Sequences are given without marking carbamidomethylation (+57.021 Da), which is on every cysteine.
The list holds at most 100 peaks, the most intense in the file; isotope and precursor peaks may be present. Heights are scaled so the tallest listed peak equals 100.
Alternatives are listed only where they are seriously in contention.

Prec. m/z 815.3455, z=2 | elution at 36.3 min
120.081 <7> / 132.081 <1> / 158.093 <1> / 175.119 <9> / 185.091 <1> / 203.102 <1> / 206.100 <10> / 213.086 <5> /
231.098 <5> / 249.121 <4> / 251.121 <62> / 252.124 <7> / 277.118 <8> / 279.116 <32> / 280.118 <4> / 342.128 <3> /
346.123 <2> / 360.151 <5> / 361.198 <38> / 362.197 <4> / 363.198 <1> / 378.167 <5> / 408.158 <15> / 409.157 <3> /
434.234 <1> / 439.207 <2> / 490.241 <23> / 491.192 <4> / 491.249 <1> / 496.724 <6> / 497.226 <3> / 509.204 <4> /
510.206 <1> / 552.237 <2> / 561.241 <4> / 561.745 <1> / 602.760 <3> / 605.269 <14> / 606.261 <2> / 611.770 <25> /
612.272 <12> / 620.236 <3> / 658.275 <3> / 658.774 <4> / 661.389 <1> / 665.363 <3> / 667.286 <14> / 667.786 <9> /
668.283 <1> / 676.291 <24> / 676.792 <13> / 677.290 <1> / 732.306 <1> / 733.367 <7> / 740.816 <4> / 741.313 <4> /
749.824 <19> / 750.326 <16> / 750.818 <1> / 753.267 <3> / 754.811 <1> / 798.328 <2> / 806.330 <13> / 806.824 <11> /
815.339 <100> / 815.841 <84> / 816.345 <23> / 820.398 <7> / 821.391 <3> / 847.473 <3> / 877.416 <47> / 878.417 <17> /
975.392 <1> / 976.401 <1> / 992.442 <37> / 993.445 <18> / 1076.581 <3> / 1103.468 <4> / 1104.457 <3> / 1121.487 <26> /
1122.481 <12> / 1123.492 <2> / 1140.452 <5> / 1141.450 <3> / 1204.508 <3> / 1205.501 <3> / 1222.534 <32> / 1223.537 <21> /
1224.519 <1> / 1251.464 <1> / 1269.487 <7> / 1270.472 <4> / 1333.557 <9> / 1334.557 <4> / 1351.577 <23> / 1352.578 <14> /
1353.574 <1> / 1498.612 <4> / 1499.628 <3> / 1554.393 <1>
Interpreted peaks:
251.121 → a2
877.416 → y7
361.198 → y2
992.442 → y8
1222.534 → y10
279.116 → b2
1121.487 → y9
611.770 → y10++
676.291 → y11++
1351.577 → y11
490.241 → y3
1223.537 → y10 isotope
749.824 → y12++
993.445 → y8 isotope
878.417 → y7 isotope
750.326 → y12++ isotope
408.158 → b3
667.286 → y11-H2O++
605.269 → y4
1352.578 → y11 isotope
676.792 → y11++ isotope
1122.481 → y9 isotope
612.272 → y10++ isotope
667.786 → y11-H2O++ isotope
175.119 → y1
1333.557 → y11-H2O
277.118 → FE internal
733.367 → y5
1269.487 → b11
820.398 → y6
120.081 → immonium F
252.124 → a2 isotope
496.724 → y8++
1140.452 → b10
231.098 → ET internal
378.167 → FET internal
213.086 → ET-H2O internal
1334.557 → y11-H2O isotope
561.241 → y9++
1103.468 → y9-H2O
740.816 → y12-H2O++
741.313 → y12-H2O++ isotope
509.204 → b4
249.121 → FE-CO internal
280.118 → b2 isotope
491.192 → b4-H2O
753.267 → b6
1104.457 → y9-NH3
409.157 → b3 isotope
620.236 → b5-H2O
1204.508 → y10-H2O
1141.450 → b10 isotope
602.760 → y10-H2O++
497.226 → y8++ isotope
1123.492 → y9 2nd isotope
346.123 → TED internal
439.207 → y7++
552.237 → y9-H2O++
668.283 → y11-H2O++ 2nd isotope
158.093 → y1-NH3
510.206 → b4 isotope
1353.574 → y11 2nd isotope
203.102 → ET-CO internal
677.290 → y11++ 2nd isotope
561.745 → y9++ isotope
Putative IDs:
1. MFETEDGSKDEWR (prob. 99%)
Mods: none
Share of listed intensity explained: 70%
Protein match: Spindlin-1 (SPIN1, Q9Y657)
Protein positions: 140-152
Species: Homo sapiens

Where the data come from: Sample organism: Homo sapiens. The experiment used HCD for fragmentation.